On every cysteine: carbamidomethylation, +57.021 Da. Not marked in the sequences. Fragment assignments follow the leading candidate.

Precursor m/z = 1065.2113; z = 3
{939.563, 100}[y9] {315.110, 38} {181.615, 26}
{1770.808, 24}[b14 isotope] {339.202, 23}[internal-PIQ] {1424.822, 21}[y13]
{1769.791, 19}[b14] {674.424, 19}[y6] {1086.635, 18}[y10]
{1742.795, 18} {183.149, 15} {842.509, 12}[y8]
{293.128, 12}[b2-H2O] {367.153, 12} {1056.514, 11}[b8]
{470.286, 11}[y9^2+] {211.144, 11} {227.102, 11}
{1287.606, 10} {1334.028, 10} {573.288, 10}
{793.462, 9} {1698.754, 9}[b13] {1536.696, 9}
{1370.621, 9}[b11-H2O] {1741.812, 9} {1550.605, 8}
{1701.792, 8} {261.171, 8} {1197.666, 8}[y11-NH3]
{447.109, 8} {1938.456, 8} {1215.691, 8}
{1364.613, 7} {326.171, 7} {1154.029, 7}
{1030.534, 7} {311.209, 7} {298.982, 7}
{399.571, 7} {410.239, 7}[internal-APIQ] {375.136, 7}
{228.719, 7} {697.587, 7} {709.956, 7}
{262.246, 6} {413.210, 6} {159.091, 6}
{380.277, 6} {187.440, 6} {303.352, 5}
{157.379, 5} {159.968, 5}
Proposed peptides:
- YFRPYETVCATFYAPIQFPPAPVLAFK, probability 0.90
Monoisotopic mass: 3192.6147 Da | Explained intensity: 46% | Bond coverage: 7 of 26 | Protein match: Pre-rRNA-processing protein TSR1 homolog (Tsr1, Q9VP47) | Residues whose order the peaks leave open: Y1-V8, C9-Y13, P15-Q17, P20-A21, P22-K27

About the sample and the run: Derived from Drosophila melanogaster. Sample details: material: ovary; extract: streptavidin-enriched biotinylated peptides. Enzyme: trypsin. Instrument and fragmentation method: Orbitrap Eclipse, HCD.